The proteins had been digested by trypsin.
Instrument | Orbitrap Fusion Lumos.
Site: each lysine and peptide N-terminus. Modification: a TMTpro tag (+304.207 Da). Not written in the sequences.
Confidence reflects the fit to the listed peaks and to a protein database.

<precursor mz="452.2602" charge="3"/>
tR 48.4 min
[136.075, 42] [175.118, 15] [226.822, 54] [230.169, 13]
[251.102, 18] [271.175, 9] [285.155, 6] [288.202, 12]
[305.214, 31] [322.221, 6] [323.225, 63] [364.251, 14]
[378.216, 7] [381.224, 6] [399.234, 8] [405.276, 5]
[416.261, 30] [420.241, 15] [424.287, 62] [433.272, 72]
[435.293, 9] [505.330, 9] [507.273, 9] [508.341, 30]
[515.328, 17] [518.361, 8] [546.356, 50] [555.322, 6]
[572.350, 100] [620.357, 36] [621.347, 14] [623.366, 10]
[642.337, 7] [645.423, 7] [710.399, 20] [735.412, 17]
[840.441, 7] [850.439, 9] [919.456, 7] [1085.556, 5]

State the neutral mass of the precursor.
Multiplying (m/z − 1.00728) by 3 gives a neutral mass of 1353.759 Da.

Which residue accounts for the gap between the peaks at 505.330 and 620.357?
That is a gap of 115.027, so it matches aspartate (D) (residue mass 115.027).

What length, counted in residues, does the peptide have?
The peptide is 9 residues long.

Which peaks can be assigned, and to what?
136.075: Y immonium, 175.118: y1, 271.175: y2-NH3, 285.155: int GVQ, 288.202: y2, 305.214: cleaved tag, 399.234: y3-NH3, 416.261: y3, 505.330: b2, 515.328: y4, 555.322: y5-NH3, 572.350: y5, 620.357: b3, 735.412: y6, 840.441: b5, 850.439: y7, 919.456: y8-H2O

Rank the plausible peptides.
LSDYGVQLR - very strong, 99%